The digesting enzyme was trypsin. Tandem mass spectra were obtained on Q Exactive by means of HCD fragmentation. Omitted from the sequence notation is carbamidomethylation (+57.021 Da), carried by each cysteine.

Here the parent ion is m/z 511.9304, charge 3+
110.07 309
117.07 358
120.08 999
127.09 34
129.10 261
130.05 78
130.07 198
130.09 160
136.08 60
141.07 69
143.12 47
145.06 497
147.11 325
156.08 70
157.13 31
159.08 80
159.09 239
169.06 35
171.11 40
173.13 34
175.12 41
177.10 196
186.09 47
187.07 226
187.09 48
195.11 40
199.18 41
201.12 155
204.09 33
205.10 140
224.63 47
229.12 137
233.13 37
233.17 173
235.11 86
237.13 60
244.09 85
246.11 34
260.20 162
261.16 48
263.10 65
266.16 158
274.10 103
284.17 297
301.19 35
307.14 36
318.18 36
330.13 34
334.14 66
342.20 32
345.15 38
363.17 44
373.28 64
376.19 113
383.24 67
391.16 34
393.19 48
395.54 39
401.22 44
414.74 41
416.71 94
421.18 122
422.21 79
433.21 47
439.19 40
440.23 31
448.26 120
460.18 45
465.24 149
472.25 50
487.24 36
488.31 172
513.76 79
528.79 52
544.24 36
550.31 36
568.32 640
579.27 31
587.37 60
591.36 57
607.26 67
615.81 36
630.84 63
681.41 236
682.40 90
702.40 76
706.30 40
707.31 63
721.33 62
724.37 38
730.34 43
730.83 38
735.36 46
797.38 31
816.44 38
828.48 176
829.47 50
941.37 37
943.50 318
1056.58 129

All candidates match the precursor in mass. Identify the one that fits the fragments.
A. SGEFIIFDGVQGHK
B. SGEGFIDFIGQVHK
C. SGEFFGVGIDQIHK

B, peptide SGEGFIDFIGQVHK. The b and y ions that match come to 6 for A, 15 for B and 5 for C.

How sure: 0.99
Assignments:
mz,ion
110.07,immonium H
117.07,a(2)
120.08,immonium F
129.10,y(1)-H2O
130.09,y(1)-NH3
143.12,internal-IG-CO
145.06,b(2)
147.11,y(1)
159.08,internal-GE-CO
169.06,internal-GE-H2O
171.11,internal-IG
177.10,internal-GF-CO
186.09,internal-GQ
187.07,internal-GE
201.12,internal-ID-CO
205.10,internal-GF
229.12,internal-ID
233.17,internal-FI-CO
235.11,internal-DF-CO
237.13,internal-VH
244.09,internal-GEG
246.11,a(3)
261.16,internal-FI
263.10,internal-DF
266.16,y(2)-H2O
274.10,b(3)
284.17,y(2)
318.18,internal-GFI
334.14,internal-EGF
376.19,internal-FID
383.24,y(3)
391.16,internal-GEGF
414.74,y(7)++
422.21,internal-GQVH
433.21,internal-GFID
460.18,b(5)-H2O
472.25,y(8)++
528.79,y(9)++
568.32,y(5)
630.84,y(11)++
681.41,y(6)
706.30,b(7)
828.48,y(7)
943.50,y(8)
1056.58,y(9)